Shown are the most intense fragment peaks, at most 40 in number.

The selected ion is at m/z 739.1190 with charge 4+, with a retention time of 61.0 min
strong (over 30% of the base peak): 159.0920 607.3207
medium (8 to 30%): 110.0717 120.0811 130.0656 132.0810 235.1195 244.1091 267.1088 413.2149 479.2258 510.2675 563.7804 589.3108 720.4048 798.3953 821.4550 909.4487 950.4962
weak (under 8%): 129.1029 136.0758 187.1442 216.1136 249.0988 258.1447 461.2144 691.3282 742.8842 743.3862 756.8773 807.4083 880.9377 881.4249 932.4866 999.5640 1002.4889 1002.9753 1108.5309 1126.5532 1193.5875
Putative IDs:
* GRVHSRGNFDWSLTFGWETLPPHEK: probable
Modified residues: none; Monoisotopic mass: 2952.4420 Da; Bonds covered: 11 of 24; Source protein: Polypeptide N-acetylgalactosaminyltransferase 6 (GALNT6, Q8NCL4); Position in protein: 315-339; Species: Homo sapiens; Precursor neutral mass: 2952.447 Da; Order not shown by the fragments: G1-D10, W11-L13, H23-K25
Identified fragments:
m/z 413.2149: y3
m/z 510.2675: y4
m/z 607.3207: y5
m/z 720.4048: y6
m/z 821.4550: y7
m/z 950.4962: y8
m/z 1193.5875: y10
m/z 1126.5532: b10
m/z 563.7804: b10²⁺
m/z 756.8773: b13²⁺
m/z 807.4083: b14²⁺
m/z 880.9377: b15²⁺
m/z 909.4487: b16²⁺
m/z 1002.4889: b17²⁺
m/z 129.1029: y1-H2O
m/z 258.1447: y2-H2O
m/z 589.3108: y5-H2O
m/z 932.4866: y8-H2O
m/z 691.3282: b12-H2O²⁺
m/z 798.3953: b14-H2O²⁺
m/z 216.1136: internal-GW-CO
m/z 235.1195: internal-PH
m/z 244.1091: internal-GW
m/z 249.0988: internal-HE-H2O
m/z 267.1088: internal-HE
m/z 461.2144: internal-PPHE
m/z 110.0717: H immonium
m/z 120.0811: F immonium
m/z 159.0920: W immonium

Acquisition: Sample origin: Homo sapiens. For digestion, trypsin was used. Fragmentation mode: HCD.